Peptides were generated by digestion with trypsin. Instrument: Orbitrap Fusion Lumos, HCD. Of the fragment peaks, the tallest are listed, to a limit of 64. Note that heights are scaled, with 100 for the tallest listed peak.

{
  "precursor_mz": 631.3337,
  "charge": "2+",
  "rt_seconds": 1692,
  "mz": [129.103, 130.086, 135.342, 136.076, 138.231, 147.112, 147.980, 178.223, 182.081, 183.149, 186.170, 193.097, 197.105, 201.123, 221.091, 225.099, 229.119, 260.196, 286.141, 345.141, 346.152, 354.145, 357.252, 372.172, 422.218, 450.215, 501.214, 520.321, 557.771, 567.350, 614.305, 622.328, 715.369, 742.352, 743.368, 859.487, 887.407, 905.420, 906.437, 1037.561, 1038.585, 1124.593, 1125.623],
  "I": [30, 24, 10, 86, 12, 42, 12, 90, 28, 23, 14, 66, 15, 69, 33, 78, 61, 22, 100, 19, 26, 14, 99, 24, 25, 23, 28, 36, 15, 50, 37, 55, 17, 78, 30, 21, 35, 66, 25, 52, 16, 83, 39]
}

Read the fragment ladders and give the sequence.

Precursor m/z 631.3337, charge 2+, neutral mass 1260.653 Da.

y ions in order from the C-terminus, measured from water plus a proton (19.018):
y1 147.112: +128.094 = K
y2 260.196: +113.084 = L/I
y3 357.252: +97.056 = P
y4 520.321: +163.069 = Y
y? 1037.561: +517.240 = a gap of unknown composition
y? 1124.593: +87.032 = S
How far from the last y ion to MH+? 137.07 = H

From the N-terminus, the b series, with one proton (1.007) as its origin:
b2 225.099: +224.092 = a mass that would fit H + S
b3 354.145: +129.046 = E
b4 501.214: +147.069 = F
b5 614.305: +113.091 = L/I
b6 742.352: +128.047 = Q
b7 905.420: +163.068 = Y
Remainder from the last b ion to MH+ minus water: 338.23 = a gap of unknown composition

We match the spectrum to HSEFIQYPIK, calculated mass 1260.650 Da. The mass differences alone cannot distinguish L from I.

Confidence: 0.99
Peak assignments:
- y1-18, 129.10
- y1-17, 130.09
- imm(Y), 136.08
- y1, 147.11
- a2, 197.11
- b2, 225.10
- y2, 260.20
- b3, 354.15
- y3, 357.25
- b4, 501.21
- y4, 520.32
- b5, 614.31
- parent-18^2+, 622.33
- b6, 742.35
- b7-18, 887.41
- b7, 905.42
- y8, 1037.56
- y9, 1124.59